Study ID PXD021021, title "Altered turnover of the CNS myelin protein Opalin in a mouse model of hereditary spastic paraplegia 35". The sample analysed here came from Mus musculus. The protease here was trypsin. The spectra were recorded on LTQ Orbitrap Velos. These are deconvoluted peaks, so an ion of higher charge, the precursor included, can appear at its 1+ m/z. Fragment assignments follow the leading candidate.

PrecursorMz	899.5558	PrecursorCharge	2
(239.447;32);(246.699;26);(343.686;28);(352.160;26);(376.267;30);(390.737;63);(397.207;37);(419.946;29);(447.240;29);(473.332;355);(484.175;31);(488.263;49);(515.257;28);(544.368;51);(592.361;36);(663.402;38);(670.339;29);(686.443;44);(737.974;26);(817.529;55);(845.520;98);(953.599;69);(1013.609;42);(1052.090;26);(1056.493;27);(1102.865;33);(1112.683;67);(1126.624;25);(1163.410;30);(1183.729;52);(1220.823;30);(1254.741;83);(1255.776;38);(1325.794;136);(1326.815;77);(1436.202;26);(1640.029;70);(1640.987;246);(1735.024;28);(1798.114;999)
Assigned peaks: y2 = 473.332, b2 = 488.263, y3 = 544.368, b7^2 = 592.361, b9^2 = 663.402, y5 = 686.443, a3 = 817.529, b3 = 845.520, y8 = 953.599, b5 = 1013.609, b6 = 1112.683, b7 = 1183.729, b8 = 1254.741, b9 = 1325.794, parent = 1798.114
Best match: (tmt)-EEK(tmt)PAVAAAPK(tmt) (near certain)
Modified residues: a TMT 6/10/11-plex tag on the N-terminus, a TMT 6/10/11-plex tag on K3 and a TMT 6/10/11-plex tag on K11
Chemical formula: C73[13C]12H143N16[15N]3O22
Intensity explained: 67%
Backbone bonds with an ion: 7 of 10
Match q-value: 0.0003
Organism: Mus musculus
Neutral mass: 1797.097 Da